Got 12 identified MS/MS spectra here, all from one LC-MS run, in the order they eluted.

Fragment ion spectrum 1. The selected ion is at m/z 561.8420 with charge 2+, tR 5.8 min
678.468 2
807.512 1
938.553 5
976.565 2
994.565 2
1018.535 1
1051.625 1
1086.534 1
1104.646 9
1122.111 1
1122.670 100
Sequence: ALMEKFKKK (prob. 90%)
Identified fragments: 678.47 y5; 807.51 y6; 938.55 y7; 976.57 b8; 1122.67 p

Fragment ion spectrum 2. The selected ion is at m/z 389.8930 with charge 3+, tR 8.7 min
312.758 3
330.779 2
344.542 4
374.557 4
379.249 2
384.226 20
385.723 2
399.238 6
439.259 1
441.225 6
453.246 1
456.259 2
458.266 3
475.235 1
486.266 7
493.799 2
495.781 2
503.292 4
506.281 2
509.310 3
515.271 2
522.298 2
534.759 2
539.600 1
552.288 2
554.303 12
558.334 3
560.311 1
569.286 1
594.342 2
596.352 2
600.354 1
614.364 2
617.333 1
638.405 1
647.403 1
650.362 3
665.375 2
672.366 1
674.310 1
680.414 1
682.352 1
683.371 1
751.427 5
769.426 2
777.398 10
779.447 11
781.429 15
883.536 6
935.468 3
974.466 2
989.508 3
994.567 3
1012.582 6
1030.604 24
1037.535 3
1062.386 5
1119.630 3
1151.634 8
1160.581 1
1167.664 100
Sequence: RLESKIREH (prob. 99%)
Identified fragments: 384.23 p-17^3; 399.24 b3; 441.23 y3; 458.27 a4; 486.27 b4; 506.28 y8^2; 554.30 y4; 596.35 b5-18; 614.36 b5; 665.38 y5-17; 751.43 y6-18; 769.43 y6; 883.54 b7; 994.57 b8-18; 1012.58 b8; 1167.66 p

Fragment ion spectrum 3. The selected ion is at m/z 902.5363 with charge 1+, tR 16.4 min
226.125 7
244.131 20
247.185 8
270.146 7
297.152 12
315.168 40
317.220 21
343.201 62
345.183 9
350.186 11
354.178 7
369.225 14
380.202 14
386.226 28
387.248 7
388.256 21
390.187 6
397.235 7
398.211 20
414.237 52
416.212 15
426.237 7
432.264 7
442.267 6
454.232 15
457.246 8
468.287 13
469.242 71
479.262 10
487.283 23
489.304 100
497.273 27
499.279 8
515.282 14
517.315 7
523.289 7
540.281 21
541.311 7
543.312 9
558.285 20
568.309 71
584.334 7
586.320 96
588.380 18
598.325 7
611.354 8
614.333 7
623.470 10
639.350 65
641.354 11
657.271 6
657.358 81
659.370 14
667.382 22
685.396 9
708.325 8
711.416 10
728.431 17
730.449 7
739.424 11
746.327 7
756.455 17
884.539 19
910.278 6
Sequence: ATAAVTAAVK (prob. 99%)
Identified fragments: 244.13 b3; 315.17 b4; 317.22 y3; 343.20 internal TAAV; 388.26 y4; 414.24 b5; 487.28 a6; 489.30 y5; 497.27 b6-18; 515.28 b6; 568.31 b7-18; 586.32 b7; 588.38 y6; 639.35 b8-18; 657.36 b8; 730.45 y8; 884.54 p-18

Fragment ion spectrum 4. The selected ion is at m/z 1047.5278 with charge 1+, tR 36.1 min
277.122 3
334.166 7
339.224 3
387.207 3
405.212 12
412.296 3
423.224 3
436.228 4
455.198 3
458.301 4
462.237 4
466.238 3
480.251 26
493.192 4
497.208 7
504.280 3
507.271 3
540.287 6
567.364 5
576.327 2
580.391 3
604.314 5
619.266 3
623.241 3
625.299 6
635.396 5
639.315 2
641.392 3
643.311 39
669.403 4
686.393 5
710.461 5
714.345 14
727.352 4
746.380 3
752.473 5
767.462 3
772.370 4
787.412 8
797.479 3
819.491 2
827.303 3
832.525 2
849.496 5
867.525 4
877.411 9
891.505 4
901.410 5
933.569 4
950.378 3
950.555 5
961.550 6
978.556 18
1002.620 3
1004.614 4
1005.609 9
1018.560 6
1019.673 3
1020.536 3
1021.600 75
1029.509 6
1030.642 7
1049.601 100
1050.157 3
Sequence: GIYAYGFEK (prob. 99%)
Identified fragments: 387.21 b4-18; 405.21 b4; 423.22 y3; 455.20 internal YAYG; 462.24 y4-18; 480.25 y4; 497.21 internal YGFE; 625.30 b6; 643.31 y5; 714.35 y6; 772.37 b7; 877.41 y7; 901.41 b8; 1029.51 p-18

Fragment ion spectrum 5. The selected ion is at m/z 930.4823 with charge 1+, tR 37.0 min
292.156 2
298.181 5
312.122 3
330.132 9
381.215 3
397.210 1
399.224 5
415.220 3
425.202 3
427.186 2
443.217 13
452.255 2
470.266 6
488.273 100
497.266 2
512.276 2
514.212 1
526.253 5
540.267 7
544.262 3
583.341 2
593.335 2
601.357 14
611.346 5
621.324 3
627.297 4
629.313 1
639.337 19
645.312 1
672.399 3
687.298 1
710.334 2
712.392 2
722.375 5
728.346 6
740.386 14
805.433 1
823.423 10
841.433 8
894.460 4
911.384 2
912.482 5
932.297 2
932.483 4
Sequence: EEALPVTTA (prob. 99%)
Identified fragments: 292.16 y3; 298.18 internal PVT; 330.13 b3; 399.22 internal PVTT; 415.22 a4; 425.20 b4-18; 443.22 b4; 470.27 y5-18; 488.27 y5; 512.28 a5; 540.27 b5; 583.34 y6-18; 601.36 y6; 611.35 a6; 621.32 b6-18; 639.34 b6; 672.40 y7; 712.39 a7; 722.38 b7-18; 740.39 b7; 823.42 b8-18; 841.43 b8; 912.48 p-18

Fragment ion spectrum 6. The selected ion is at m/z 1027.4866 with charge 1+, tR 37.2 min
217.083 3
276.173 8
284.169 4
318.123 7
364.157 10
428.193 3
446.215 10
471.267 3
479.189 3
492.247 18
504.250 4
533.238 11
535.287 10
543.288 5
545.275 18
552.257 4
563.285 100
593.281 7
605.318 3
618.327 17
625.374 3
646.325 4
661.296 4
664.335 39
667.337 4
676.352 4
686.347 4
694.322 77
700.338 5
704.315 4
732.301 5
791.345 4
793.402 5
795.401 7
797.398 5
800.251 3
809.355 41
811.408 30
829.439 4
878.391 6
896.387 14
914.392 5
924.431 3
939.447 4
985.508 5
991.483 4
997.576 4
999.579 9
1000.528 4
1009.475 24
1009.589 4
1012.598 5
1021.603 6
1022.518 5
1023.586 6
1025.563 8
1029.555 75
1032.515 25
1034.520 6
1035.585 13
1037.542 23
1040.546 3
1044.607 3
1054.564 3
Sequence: SEFKAMDSI (prob. 99%)
Identified fragments: 217.08 b2; 276.17 internal FK; 446.22 internal KAMD; 492.25 b4; 535.29 a5; 545.28 b5-18; 563.29 b5; 646.33 y6-18; 664.34 y6; 694.32 b6; 791.35 b7-18; 793.40 y7-18; 809.36 b7; 811.41 y7; 896.39 b8; 1009.48 p-18

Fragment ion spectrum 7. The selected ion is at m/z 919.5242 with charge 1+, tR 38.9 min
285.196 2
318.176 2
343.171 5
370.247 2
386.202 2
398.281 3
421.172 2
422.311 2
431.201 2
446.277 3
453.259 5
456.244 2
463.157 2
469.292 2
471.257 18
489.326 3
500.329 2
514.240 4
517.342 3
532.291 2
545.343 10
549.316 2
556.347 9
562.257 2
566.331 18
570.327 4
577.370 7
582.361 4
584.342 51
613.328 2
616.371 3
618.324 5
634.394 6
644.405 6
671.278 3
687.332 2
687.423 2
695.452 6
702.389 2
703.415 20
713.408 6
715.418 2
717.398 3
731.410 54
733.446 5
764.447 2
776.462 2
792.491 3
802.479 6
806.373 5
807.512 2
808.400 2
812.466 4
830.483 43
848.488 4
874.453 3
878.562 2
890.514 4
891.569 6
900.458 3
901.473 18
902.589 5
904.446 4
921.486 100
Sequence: GEVGKLFVA (prob. 99%)
Identified fragments: 285.20 internal VGK; 398.28 internal VGKL; 446.28 internal GKLF; 471.26 b5; 556.35 a6; 566.33 b6-18; 577.37 y5; 584.34 b6; 634.39 y6; 703.42 a7; 713.41 b7-18; 731.41 b7; 802.48 a8; 812.47 b8-18; 830.48 b8

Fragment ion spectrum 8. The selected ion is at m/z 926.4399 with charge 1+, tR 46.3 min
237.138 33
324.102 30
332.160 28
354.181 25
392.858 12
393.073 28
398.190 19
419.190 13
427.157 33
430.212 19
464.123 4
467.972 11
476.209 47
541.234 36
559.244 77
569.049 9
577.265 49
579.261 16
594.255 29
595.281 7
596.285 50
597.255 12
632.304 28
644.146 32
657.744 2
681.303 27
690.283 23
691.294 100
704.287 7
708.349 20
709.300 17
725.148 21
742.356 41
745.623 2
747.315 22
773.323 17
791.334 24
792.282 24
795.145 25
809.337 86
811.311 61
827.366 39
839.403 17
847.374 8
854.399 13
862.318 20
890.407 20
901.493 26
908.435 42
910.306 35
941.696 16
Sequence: SPFSGTMTV (prob. 99%)
Identified fragments: 332.16 b3; 419.19 b4; 476.21 b5; 559.24 b6-18; 577.27 b6; 595.28 y6; 690.28 b7-18; 742.36 y7; 791.33 b8-18; 809.34 b8; 839.40 y8; 908.44 p-18

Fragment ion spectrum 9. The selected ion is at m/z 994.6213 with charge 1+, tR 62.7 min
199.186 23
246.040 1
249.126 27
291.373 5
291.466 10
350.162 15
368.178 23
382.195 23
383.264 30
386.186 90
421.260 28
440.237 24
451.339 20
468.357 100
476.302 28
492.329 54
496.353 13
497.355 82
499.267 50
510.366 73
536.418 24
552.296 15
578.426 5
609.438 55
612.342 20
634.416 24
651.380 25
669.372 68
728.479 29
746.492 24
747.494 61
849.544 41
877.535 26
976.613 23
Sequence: ILVGLLHMV (prob. 99%)
Identified fragments: 249.13 y2; 368.18 y3-18; 382.20 internal LHM; 383.26 b4; 386.19 y3; 421.26 internal GLLH; 468.36 a5; 496.35 b5; 499.27 y4; 609.44 b6; 612.34 y5; 669.37 y6; 728.48 b7-18; 746.49 b7; 849.54 a8; 877.54 b8; 976.61 p-18

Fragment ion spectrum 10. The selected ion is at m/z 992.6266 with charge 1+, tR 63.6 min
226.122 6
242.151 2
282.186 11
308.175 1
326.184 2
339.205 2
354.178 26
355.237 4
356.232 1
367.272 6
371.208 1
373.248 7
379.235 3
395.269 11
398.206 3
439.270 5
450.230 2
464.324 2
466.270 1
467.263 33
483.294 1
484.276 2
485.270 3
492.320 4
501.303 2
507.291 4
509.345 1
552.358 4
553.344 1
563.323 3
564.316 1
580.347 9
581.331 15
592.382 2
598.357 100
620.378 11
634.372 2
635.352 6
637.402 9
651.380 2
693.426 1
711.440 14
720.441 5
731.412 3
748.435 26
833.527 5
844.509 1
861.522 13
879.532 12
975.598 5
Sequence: LPALPQQLI (prob. 99%)
Identified fragments: 226.12 internal PQ; 242.15 internal QL; 282.19 b3; 339.21 internal LPQ; 354.18 internal PQQ; 355.24 y3-18; 367.27 a4; 373.25 y3; 379.24 internal PALP; 395.27 b4; 464.32 a5; 467.26 internal LPQQ; 483.29 y4-18; 484.28 y4-17; 492.32 b5; 501.30 y4; 507.29 internal PALPQ; 581.33 y5-17; 592.38 a6; 598.36 y5; 620.38 b6; 635.35 internal PALPQQ; 711.44 y6; 720.44 a7; 731.41 b7-17; 748.44 b7; 833.53 a8; 861.52 b8; 879.53 y8; 975.60 p-17

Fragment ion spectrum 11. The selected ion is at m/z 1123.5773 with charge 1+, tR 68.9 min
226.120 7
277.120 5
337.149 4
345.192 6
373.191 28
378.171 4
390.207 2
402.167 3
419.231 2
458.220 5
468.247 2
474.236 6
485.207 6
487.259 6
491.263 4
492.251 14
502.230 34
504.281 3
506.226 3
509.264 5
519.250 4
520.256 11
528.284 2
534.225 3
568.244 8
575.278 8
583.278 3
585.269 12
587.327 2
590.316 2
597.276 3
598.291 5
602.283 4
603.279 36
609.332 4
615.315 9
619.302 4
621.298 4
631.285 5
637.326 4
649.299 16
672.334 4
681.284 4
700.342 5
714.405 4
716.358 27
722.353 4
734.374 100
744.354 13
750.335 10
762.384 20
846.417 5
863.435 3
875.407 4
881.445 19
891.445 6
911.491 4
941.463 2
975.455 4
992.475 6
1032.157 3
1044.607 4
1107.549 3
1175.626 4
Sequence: LEFPQFETL (prob. 99%)
Identified fragments: 226.12 internal PQ; 277.12 internal EF; 373.19 internal FPQ; 378.17 internal FET; 390.21 b3; 487.26 b4; 491.26 y4-18; 502.23 internal EFPQ; 506.23 internal QFET; 509.26 y4; 520.26 internal FPQF; 587.33 a5; 598.29 b5-17; 603.28 internal PQFET; 615.32 b5; 619.30 y5-18; 637.33 y5; 716.36 y6-18; 734.37 y6; 762.38 b6; 863.44 y7-18; 881.45 y7; 891.45 b7; 975.46 b8-17; 992.48 b8

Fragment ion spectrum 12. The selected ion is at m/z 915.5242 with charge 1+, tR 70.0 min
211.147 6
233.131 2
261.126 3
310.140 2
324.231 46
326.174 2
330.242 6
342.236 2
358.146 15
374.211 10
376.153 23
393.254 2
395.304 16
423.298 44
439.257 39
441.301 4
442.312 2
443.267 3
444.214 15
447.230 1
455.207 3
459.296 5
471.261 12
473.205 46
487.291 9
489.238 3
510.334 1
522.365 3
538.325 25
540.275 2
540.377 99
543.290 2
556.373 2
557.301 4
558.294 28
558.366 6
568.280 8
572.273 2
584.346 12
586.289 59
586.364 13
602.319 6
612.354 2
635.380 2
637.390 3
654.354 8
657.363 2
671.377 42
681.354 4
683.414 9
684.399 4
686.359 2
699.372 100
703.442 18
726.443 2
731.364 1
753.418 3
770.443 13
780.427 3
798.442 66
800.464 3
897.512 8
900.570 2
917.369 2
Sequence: DPYPLLVV (prob. 99%)
Identified fragments: 211.15 internal PL; 233.13 internal PY-28; 261.13 internal PY; 324.23 internal PLL; 330.24 y3; 374.21 internal YPL; 376.15 b3; 423.30 internal PLLV; 471.26 internal PYPL; 473.21 b4; 487.29 internal YPLL; 540.38 y5; 558.29 a5; 568.28 b5-18; 584.35 internal PYPLL; 586.29 b5; 671.38 a6; 683.41 internal PYPLLV; 699.37 b6; 703.44 y6; 770.44 a7; 780.43 b7-18; 798.44 b7; 897.51 p-18

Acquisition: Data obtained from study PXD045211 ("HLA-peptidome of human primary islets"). The sample is from Homo sapiens. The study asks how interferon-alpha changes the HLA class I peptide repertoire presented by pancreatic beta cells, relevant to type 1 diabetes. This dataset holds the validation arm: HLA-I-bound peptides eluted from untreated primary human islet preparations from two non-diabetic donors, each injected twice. Conditions of this sample: material: pancreatic islets; clinical group: non-diabetic donor; treatment: none (untreated); extract: HLA class I-bound peptides (W6/32 immunoprecipitation). The peptides were measured without protease digestion. Measurements were performed with timsTOF SCP as the instrument.